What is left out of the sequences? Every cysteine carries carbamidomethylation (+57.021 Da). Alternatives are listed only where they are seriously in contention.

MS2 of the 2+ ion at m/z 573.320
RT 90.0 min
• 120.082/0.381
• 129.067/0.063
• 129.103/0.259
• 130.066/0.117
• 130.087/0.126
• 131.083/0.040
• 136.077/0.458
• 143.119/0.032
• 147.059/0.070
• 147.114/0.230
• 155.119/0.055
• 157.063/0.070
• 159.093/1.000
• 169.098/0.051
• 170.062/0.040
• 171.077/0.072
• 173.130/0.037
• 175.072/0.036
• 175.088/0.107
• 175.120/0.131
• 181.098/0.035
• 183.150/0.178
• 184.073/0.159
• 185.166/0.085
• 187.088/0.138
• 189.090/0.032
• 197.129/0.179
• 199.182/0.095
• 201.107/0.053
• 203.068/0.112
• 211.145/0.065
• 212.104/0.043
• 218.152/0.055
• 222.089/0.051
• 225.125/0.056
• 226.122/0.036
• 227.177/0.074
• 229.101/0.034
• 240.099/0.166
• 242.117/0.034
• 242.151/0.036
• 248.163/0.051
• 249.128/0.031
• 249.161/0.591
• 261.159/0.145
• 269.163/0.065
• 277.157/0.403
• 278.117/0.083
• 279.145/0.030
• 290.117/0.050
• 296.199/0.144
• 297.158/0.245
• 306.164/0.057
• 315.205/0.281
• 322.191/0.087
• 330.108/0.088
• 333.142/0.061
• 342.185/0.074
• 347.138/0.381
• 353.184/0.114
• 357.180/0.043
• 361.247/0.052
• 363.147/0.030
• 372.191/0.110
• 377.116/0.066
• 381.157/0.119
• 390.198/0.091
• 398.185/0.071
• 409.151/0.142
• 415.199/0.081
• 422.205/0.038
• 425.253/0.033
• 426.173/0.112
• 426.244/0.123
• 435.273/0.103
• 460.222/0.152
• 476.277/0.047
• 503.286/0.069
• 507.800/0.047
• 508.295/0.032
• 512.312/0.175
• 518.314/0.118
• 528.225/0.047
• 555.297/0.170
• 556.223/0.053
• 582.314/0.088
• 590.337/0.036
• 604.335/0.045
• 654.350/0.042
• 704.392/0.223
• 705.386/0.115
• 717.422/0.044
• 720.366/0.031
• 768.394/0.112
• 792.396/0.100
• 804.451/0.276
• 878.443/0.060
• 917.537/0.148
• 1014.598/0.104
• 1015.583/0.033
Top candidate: MPLSLQDITK
Assignment confidence: 0.90
PTMs: none
Elemental formula: C50H88N12O16S
Calculated mass: 1144.6162 Da
Share of listed intensity explained: 14%
Cleavages seen: 9 of 9
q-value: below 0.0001
Order taken from the database: none
Ion assignments: y1-H2O+ at 129.103; y1-NH3+ at 130.087; y1+ at 147.114; a2+ at 201.107; b2+ at 229.101; y2+ at 248.163; b3+ at 342.185; y3+ at 361.247; y4+ at 476.277; y9++ at 507.800; y5+ at 604.335; y6+ at 717.422; y7+ at 804.451; y8+ at 917.537; y9+ at 1014.598

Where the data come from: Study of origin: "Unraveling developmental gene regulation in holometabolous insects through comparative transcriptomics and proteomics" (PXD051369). This sample is of Bombyx mori origin. Sample details: material: whole animal; time: egg, freshly laid (white); stage: egg. Proteolysis: trypsin. Data were collected with HCD fragmentation on Orbitrap Exploris 480.